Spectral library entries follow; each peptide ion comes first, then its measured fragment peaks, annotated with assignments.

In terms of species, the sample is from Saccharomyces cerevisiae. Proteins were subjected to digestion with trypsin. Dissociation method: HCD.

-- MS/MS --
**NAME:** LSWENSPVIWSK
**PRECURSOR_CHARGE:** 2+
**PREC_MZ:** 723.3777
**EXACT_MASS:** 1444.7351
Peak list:
110.072 | 102; 120.081 | 205; 129.103 | 560 "y1-H2O"; 130.087 | 94 "y1-NH3"
136.076 | 732; 147.114 | 229 "y1"; 159.092 | 363 "imm W"; 173.128 | 82 "a2"
201.125 | 109 "b2"; 221.093 | 153; 226.119 | 172; 234.145 | 154 "y2"
243.146 | 82; 244.097 | 81; 244.130 | 152; 244.167 | 90
261.157 | 999; 293.115 | 140; 334.180 | 257; 337.152 | 88
350.134 | 79; 372.189 | 248; 373.174 | 96; 390.200 | 296
407.159 | 117; 408.139 | 100; 420.227 | 163 "y3"; 435.225 | 116
463.221 | 295; 533.312 | 90 "y4"; 553.265 | 369; 577.262 | 102
578.251 | 130; 610.288 | 323; 688.332 | 120; 705.361 | 178
706.344 | 343; 729.430 | 155 "y6"; 930.512 | 79 "y8"; 1059.557 | 106 "y9"
Assignment confidence: confident

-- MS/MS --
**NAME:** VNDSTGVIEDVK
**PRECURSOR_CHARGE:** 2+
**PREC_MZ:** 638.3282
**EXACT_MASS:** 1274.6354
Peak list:
110.072 | 107; 127.088 | 89; 129.103 | 350 "y1-H2O"; 130.087 | 112 "y1-NH3"
147.113 | 396 "y1"; 169.098 | 351; 186.125 | 207 "a2"; 197.093 | 362 "b2-NH3"
202.083 | 138 "internal ND-CO"; 214.120 | 681 "b2"; 230.078 | 442 "internal ND"; 246.182 | 553 "y2"
258.147 | 101 "internal TGV"; 299.099 | 97 "internal NDS-H2O"; 312.119 | 137 "b3-NH3"; 317.110 | 90 "internal NDS"
329.147 | 478 "b3"; 341.184 | 90; 345.181 | 93 "internal STGV"; 358.163 | 207 "internal IED"
361.211 | 320 "y3"; 371.158 | 112; 400.151 | 88; 460.206 | 147
472.244 | 105 "y4-H2O"; 490.253 | 491 "y4"; 514.255 | 88; 539.213 | 92
603.337 | 700 "y5"; 615.302 | 108; 702.422 | 182; 759.428 | 999 "y7"
776.380 | 142; 860.477 | 764 "y8"; 889.467 | 120; 947.509 | 691 "y9"
1045.548 | 93; 1062.534 | 850 "y10"; 1159.559 | 90 "y11-NH3"; 1176.580 | 347 "y11"
Assignment confidence: confident

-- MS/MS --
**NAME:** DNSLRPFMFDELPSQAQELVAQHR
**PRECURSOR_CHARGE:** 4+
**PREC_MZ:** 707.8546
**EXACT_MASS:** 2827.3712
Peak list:
101.071 | 106 "imm Q"; 102.056 | 122 "imm E"; 104.053 | 116 "imm M"; 120.081 | 477 "imm F"
175.119 | 131 "y1"; 185.057 | 100; 230.078 | 155 "b2"; 245.078 | 150 "internal DE"
263.105 | 135 "internal FD"; 295.142 | 148 "internal PSQ-H2O"; 312.180 | 120 "y2"; 313.150 | 125 "internal PSQ"
384.191 | 101 "internal PSQA"; 392.145 | 118 "internal FDE"; 440.239 | 125 "y3"; 455.245 | 101 "y12+++"
511.275 | 418 "y4"; 512.270 | 117; 581.806 | 74 "y10-NH3++"; 586.295 | 147 "b5"
610.345 | 326 "y5"; 633.835 | 135 "y11++"; 641.292 | 119 "internal PSQAQE"; 673.850 | 131 "y12-NH3++"
682.360 | 999 "y12++"; 723.428 | 249 "y6"; 738.903 | 89 "y13++"; 754.365 | 73
830.419 | 166 "b7"; 852.470 | 278 "y7"; 933.467 | 93 "a8"; 961.459 | 306 "b8"
963.488 | 87; 980.530 | 284 "y8"; 1051.568 | 301 "y9"; 1108.531 | 78 "b9"
1223.556 | 201 "b10"; 1266.654 | 100 "y11"; 1352.599 | 281 "b11"; 1363.717 | 132 "y12"
Assignment confidence: confident